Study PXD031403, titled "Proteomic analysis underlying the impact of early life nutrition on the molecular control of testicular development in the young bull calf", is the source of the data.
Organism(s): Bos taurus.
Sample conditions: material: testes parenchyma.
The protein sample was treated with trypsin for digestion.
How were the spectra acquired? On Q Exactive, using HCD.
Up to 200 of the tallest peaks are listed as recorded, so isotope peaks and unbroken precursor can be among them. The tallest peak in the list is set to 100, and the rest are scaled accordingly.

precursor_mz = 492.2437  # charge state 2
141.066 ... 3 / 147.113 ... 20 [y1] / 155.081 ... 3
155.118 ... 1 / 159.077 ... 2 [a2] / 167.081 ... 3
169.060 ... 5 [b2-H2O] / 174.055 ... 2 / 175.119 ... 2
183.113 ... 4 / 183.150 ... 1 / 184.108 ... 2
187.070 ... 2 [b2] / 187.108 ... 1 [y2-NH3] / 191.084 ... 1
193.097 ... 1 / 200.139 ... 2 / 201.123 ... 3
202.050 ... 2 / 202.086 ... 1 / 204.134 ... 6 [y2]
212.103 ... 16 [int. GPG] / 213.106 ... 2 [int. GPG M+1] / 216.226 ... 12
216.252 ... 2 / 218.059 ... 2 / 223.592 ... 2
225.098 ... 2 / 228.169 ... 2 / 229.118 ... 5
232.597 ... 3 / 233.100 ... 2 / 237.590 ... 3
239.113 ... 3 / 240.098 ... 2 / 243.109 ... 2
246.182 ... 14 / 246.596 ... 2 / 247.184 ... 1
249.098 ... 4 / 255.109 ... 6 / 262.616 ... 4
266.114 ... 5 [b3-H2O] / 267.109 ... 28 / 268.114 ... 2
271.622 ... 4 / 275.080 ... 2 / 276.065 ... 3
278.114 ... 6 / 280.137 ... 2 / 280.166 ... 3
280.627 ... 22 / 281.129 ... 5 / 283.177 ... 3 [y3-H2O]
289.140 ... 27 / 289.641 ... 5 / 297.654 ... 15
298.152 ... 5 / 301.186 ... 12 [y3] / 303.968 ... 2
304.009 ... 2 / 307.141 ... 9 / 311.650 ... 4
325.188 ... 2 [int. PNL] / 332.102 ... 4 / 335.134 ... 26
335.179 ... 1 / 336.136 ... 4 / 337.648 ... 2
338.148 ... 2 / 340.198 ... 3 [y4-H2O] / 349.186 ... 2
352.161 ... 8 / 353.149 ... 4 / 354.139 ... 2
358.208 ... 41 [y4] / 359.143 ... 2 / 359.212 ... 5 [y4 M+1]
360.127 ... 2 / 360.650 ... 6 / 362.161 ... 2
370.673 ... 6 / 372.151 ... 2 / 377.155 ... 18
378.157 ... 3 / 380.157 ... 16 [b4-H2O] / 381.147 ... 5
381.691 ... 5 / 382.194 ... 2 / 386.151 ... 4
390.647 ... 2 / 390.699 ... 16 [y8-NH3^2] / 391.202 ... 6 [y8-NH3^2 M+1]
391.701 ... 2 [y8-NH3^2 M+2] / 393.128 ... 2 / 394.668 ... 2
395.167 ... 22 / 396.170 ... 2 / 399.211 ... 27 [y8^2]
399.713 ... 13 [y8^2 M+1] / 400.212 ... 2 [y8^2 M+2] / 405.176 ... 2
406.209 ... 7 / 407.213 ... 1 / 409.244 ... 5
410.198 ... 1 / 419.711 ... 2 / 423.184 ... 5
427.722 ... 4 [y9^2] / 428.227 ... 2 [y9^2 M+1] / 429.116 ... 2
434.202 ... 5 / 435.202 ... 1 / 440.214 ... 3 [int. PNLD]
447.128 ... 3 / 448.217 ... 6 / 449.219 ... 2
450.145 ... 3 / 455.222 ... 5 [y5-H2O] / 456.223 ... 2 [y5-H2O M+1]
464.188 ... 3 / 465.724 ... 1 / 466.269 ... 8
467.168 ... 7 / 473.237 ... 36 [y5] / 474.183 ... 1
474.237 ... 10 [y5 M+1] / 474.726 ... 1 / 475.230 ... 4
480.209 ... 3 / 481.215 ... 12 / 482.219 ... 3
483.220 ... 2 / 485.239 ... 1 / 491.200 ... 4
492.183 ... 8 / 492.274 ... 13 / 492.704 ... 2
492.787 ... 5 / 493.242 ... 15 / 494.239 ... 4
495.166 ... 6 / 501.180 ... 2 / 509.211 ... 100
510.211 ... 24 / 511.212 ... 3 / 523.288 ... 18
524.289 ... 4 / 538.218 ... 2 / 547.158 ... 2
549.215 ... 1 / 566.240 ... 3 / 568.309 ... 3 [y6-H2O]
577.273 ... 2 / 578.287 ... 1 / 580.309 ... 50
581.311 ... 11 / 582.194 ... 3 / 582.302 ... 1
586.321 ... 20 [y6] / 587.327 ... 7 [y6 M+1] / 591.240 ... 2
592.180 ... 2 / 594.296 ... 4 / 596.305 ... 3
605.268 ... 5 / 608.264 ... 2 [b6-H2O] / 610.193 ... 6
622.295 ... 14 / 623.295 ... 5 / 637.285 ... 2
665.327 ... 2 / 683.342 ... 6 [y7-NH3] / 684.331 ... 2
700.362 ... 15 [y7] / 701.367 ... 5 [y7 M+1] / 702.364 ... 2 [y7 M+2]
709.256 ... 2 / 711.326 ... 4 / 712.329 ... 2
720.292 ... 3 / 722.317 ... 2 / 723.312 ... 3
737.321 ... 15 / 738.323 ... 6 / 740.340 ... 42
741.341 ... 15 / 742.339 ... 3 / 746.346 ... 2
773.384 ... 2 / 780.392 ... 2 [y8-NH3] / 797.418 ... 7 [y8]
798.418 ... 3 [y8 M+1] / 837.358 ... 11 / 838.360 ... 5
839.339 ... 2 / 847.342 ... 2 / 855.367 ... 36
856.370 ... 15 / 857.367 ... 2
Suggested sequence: EGPNLDGPGK (prob. 99%)
Chemical formula: C41H66N12O16
Calculated mass: 982.4720 Da
Precursor error: +0.9 ppm
Bonds covered: 9 of 9
Observed mass: 982.473 Da
Probable second peptide in the scan: HEQNIDC(+57.02)GGGYVK, charge 3, m/z 492.89; its peaks: y2 246.182, b2 267.109, b3 395.167, y3 409.244, y4 466.269, b4 509.211, y5 523.288, y6 580.309, b5 622.295, b6 737.321, y7 740.340, y8 855.367